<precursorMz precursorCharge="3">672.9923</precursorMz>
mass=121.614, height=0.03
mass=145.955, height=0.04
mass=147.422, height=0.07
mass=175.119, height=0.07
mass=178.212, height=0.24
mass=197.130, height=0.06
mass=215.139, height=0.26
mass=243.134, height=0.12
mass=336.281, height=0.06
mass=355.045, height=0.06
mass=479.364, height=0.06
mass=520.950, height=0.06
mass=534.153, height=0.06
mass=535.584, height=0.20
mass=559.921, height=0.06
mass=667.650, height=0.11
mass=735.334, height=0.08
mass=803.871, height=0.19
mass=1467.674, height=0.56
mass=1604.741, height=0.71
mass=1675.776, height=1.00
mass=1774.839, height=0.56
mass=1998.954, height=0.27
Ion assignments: y14 (1675.776), y13 (1604.741), y15 (1774.839), y12 (1467.674), a2 (215.139), b2 (243.134), y1 (175.119), internal PV (197.130)
Sequence: EIVAHYTRDESESPVER - fairly high, 90%
Modifications: none | Chemical formula: C85H133N25O32 | Theoretical neutral mass: 2015.9548 Da | Error: +0.1 ppm | Backbone bonds with an ion: 5 of 16 | Protein's organism: Trichoplusia ni | Precursor neutral mass: 2015.955 Da | Stretches of unproven order: E1-I2, Y6-E16

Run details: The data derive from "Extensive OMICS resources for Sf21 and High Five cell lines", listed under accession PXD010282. Species in the dataset: Spodoptera frugiperda and Trichoplusia ni. The sample: strain: High Five; material: cells; extract: tryptic peptides, high pH reversed-phase prefractionated; method: MaxQuant Andromeda peak list, HCD FTMS. Enzymatic digestion was performed using trypsin. Where isotope peaks gave a fragment's charge, it was converted to its singly charged m/z.